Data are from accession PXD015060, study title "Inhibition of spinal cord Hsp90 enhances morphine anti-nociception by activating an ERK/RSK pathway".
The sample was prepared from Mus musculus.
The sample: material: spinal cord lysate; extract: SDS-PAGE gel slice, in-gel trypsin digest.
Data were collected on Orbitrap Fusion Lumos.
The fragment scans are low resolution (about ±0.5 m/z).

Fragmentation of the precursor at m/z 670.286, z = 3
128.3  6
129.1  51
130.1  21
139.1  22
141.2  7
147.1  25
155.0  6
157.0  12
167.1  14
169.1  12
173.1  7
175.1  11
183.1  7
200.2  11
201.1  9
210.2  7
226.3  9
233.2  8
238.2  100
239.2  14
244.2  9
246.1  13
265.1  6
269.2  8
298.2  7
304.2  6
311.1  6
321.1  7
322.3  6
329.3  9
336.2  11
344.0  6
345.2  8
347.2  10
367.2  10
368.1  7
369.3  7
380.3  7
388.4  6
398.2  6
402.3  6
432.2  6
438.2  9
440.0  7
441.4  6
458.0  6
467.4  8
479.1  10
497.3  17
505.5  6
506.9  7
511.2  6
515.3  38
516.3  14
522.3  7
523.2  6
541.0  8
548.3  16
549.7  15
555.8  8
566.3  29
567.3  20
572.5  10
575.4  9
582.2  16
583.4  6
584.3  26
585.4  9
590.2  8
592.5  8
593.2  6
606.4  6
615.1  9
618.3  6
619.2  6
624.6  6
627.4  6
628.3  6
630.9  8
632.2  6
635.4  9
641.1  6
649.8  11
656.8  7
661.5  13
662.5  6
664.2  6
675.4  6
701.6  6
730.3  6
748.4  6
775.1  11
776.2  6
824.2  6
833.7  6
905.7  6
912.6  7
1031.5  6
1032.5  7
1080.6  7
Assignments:
ion	m/z
b3-H3PO4	238.2
y1-H2O	129.1
y5	515.3
b6-H3PO4	566.3
y6-H3PO4	584.3
y1	147.1
y5 isotope	516.3
b2-H3PO4	167.1
y2	246.1
b3	336.2
y3	347.2
b4-H3PO4 or b7-H3PO4 2+	367.2
b5-H3PO4	438.2
y6-H3PO4 isotope	585.4
y11 2+	590.2
y11-H3PO4	1080.6
b2	265.1
Ranking:
  S[Phospho]PAEAKS[Phospho]PAEAKS[Phospho]PATVK - 99%
Mods: phosphorylation on S1, phosphorylation on S7 and phosphorylation on S13
Formula: C76H132N21O36P3
Theoretical neutral mass: 2007.8357 Da
Explained intensity: 35%
Organism: Mus musculus
Observed mass: 2007.836 Da